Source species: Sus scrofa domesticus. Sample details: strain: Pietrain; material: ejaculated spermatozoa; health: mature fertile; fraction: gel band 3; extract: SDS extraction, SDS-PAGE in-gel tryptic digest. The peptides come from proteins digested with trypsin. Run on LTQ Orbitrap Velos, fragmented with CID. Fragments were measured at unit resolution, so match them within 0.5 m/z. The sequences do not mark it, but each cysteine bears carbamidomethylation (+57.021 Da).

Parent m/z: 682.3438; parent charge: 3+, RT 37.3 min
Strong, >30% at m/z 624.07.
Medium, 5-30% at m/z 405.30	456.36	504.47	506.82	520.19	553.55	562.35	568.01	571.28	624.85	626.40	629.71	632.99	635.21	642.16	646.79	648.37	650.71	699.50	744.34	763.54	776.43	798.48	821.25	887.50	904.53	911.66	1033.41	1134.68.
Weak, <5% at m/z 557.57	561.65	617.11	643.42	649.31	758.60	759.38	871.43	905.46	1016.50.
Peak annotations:
405.30 y3
456.36 b8^2+
506.82 b9^2+
520.19 y4
562.35 b10-H2O^2+
568.01 y9^2+
624.07 y10^2+
626.40 b11-H2O^2+
648.37 y5
649.31 y5 13C
699.50 b12^2+
759.38 y6-NH3
763.54 b13^2+
776.43 y6
798.48 b7
821.25 b14^2+
871.43 b15^2+
887.50 y7-NH3
904.53 y7
905.46 y7 13C
911.66 b8
1016.50 y8-NH3
1033.41 y8
1134.68 y9
Proposed peptide: LRESLAQITEQQQDTER
Assignment confidence: almost certain, 99%
PTMs: none
Calculated mass: 2044.0185 Da
Error: -4.4 ppm
Matched intensity: 70%
Measured neutral mass: 2044.010 Da
Residues whose order the peaks leave open: L1-Q7, E16-R17